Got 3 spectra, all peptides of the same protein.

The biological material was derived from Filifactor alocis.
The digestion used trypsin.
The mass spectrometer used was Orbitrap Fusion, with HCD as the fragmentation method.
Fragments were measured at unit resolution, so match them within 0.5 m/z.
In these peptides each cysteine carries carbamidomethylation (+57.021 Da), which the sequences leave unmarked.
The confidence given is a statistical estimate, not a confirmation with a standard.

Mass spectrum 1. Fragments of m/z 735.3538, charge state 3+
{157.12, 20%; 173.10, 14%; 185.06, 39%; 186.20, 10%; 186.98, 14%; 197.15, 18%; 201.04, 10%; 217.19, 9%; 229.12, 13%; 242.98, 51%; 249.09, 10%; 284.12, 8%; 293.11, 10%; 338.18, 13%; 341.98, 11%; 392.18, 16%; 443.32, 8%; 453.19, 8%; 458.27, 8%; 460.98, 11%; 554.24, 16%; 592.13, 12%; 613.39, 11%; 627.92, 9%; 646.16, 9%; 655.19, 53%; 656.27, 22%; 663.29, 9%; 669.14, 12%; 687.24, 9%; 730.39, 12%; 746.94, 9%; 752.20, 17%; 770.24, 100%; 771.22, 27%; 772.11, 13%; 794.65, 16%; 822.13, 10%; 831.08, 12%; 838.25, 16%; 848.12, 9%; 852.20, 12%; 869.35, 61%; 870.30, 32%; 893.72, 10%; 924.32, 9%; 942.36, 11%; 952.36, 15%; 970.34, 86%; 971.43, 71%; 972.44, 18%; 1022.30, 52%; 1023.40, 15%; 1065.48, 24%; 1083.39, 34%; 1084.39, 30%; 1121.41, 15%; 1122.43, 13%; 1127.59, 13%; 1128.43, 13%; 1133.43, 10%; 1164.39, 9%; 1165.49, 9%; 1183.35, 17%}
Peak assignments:
y2 +YR: 338.18
y4 +SE: 554.24
y5 +T: 655.19
y6 +D: 770.24
y7 +V: 869.35
y8 +T: 970.34
y9 +L: 1083.39
b2 +AL: 185.06
b3 +V: 284.12
b7: 730.39
b9 +YE: 1022.30
b10 +V: 1121.41
y6-H2O: 752.20
y9-H2O: 1065.48
y10-NH3: 1165.49
y6 M+1: 771.22
y7 M+1: 870.30
b9 M+1: 1023.40
b10 M+1: 1122.43
Leading candidate: ALVEEMGYEVLTVDTSEYR
Posterior probability: 99%
Other contenders: none

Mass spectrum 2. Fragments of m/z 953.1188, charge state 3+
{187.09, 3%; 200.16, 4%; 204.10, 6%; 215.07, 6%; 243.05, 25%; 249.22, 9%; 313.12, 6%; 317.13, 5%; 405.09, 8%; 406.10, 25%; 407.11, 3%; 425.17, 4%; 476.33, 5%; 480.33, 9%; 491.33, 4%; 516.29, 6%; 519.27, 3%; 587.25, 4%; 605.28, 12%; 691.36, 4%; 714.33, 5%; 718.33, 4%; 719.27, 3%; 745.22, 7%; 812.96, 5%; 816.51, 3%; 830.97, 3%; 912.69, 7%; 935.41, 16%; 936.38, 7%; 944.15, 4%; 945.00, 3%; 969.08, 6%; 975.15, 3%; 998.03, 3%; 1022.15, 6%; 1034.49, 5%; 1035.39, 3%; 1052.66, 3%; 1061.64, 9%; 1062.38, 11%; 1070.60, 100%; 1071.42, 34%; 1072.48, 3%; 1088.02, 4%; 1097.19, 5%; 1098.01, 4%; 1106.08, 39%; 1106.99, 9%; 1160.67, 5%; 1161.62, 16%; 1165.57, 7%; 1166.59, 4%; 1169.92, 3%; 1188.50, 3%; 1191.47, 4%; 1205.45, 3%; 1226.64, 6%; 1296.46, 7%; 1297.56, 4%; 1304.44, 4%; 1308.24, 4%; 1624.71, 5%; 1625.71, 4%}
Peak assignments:
y2 +GK: 204.10
y3 +I: 317.13
y4 +Y: 480.33
y8: 935.41
y9 +V: 1034.49
y10 +M: 1165.57
y11 +M: 1296.46
y15: 1624.71
y15++: 812.96
y19++: 1022.15
y20++ +P: 1070.60
y21++ +A: 1106.08
y22++ +Q: 1169.92
y23++ +I: 1226.64
y24++ +Y: 1308.24
b2 +IE: 243.05
b3 +Y: 406.10
b4 +I: 519.27
b6 +QA: 718.33
y2-NH3: 187.09
y20-H2O++: 1061.64
y20-NH3++: 1062.38
a2: 215.07
b3 M+1: 407.11
y8 M+1: 936.38
y9 M+1: 1035.39
y10 M+1: 1166.59
y11 M+1: 1297.56
y15 M+1: 1625.71
Leading candidate: IEYIQAPGTMEGGDVMMVGNHFYIGK
Posterior probability: 99%
Other contenders: none

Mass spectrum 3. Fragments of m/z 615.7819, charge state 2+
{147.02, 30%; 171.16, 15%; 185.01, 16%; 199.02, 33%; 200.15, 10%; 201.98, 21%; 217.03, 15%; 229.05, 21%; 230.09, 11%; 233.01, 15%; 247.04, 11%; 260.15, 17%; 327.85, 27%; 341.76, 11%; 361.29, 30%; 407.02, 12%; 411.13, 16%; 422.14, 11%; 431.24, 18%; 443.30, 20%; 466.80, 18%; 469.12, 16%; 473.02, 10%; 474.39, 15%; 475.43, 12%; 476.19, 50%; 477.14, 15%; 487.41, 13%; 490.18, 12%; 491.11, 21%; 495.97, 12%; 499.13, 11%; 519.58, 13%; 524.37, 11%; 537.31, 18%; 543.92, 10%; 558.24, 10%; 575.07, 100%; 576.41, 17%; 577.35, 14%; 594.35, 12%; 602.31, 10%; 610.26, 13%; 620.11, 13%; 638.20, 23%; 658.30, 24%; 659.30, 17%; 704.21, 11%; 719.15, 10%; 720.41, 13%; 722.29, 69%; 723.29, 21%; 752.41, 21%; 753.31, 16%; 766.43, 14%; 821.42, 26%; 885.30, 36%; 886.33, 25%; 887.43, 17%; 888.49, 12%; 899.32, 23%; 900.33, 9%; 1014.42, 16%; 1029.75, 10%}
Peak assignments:
y1 +K: 147.02
y2 +I: 260.15
y3 +T: 361.29
y4 +D: 476.19
y5 +V: 575.07
y6 +M(ox): 722.29
y7 +Y: 885.30
y7++: 443.30
y8 +E: 1014.42
b2 +ES: 217.03
y5-NH3: 558.24
b2-H2O: 199.02
b4-H2O: 491.11
b5-H2O: 638.20
y4 M+1: 477.14
y6 M+1: 723.29
y7 M+1: 886.33
Leading candidate: ESEYM(ox)VDTIK
Posterior probability: 99%
Other contenders: none

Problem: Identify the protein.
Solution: Amidinotransferase (HMPREF0389_01354, D6GTB6).

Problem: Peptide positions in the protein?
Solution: ESEYMVDTIK (89-98), IEYIQAPGTMEGGDVMMVGNHFYIGK (106-131), ALVEEMGYEVLTVDTSEYR (225-243).

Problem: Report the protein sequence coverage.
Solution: 55 of 260 residues; coverage 21%.